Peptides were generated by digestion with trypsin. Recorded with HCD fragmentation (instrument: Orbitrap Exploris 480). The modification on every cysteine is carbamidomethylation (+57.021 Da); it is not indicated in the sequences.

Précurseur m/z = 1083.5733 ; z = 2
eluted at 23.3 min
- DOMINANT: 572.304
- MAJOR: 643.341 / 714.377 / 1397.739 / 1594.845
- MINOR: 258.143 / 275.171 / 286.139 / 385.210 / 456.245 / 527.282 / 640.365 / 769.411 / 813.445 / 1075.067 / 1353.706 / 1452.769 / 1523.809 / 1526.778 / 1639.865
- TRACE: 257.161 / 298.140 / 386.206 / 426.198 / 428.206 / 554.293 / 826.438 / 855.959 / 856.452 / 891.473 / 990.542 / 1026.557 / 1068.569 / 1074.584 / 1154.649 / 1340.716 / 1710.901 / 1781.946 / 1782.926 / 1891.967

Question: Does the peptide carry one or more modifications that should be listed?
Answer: No modifications to list.

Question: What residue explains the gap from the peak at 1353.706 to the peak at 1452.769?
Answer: Between the peaks lies a gap of 99.063, matching valine (V), for which the residue mass is 99.068.

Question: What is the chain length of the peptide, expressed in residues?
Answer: Peptide length = 22 residues.

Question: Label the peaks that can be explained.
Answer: y2 275.17; y5 572.30; y6 643.34; y7 714.38; y8 813.45; y10 1026.56; y11 1154.65; y13 1340.72; y14 1397.74; y15 1526.78; y16 1639.87; y17 1710.90; y17 2+ 855.96; y18 1781.95; y18 2+ 891.47; y20 2+ 990.54; b3 286.14; b4 385.21; b5 456.25; b6 527.28; b7 640.37; b8 769.41; b9 826.44; b14 1353.71; b15 1452.77; b16 1523.81; b17 1594.85; b20 1891.97; y2-H2O 257.16; y3-H2O 386.21; y5-H2O 554.29; a3 258.14; parent-NH3 2+ 1075.07; internal-PAE 298.14; internal-PAEQ 426.20

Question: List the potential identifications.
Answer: ADVVAALEGGEKNVVAAPAEQK (secure)

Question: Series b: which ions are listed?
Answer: b3, b4, b5, b6, b7, b8, b9, b14, b15, b16, b17 and b20.

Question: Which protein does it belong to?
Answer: Dihydrolipoamide acetyltransferase component of pyruvate dehydrogenase complex (BHS09_20760, A0AAE6G1K5), residues 150 to 171 (shared; other genes: 1).